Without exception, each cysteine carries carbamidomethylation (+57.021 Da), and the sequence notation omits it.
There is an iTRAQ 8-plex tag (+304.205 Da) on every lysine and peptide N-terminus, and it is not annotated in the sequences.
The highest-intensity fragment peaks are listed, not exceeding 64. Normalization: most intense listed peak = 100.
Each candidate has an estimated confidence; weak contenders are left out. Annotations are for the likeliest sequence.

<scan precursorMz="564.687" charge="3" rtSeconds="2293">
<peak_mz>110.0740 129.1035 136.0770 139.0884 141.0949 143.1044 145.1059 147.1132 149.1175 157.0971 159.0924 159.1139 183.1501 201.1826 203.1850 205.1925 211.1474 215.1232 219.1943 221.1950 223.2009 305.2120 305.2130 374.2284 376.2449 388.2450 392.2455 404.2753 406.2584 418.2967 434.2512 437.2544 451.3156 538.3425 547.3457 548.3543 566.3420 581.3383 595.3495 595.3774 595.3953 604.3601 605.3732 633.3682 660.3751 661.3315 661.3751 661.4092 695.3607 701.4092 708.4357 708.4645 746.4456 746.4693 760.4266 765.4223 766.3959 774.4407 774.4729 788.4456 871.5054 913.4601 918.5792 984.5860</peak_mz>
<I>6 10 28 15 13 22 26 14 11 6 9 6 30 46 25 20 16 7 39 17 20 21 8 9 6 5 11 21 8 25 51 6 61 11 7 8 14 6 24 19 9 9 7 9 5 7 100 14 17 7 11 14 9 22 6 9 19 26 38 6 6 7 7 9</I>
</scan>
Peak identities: 451.3156 [y1+ +K] | 538.3425 [y2+ +S] | 595.3774 [y3+ +G] | 708.4645 [y4+ +I] | 918.5792 [y6+ +PI] | 434.2512 [b1+ +E] | 547.3457 [b2+ +L] | 604.3601 [b3+ +G] | 661.3751 [b4+ +G] | 774.4729 [b5+ +I] | 871.5054 [b6+ +P] | 984.5860 [b7+ +I] | 406.2584 [a1+] | 746.4693 [a5+] | 305.2120 [whole tag]
Top hit: ELGGIPIIGSK, probability 99%
Modified residues: only the fixed ones
Calculated monoisotopic mass: 1691.0443 Da
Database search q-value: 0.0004
Protein: Armadillo repeat-containing domain-containing protein (LYPLA2, A0ABI7XYJ4)
Organism: Felis catus
Measured neutral mass: 1691.039 Da

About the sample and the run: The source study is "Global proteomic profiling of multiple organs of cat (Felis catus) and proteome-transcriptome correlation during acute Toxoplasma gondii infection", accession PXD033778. The sample was taken from Felis catus. The sample: time: 7 days post-infection. Digestion protease: trypsin. Measured on TripleTOF 5600.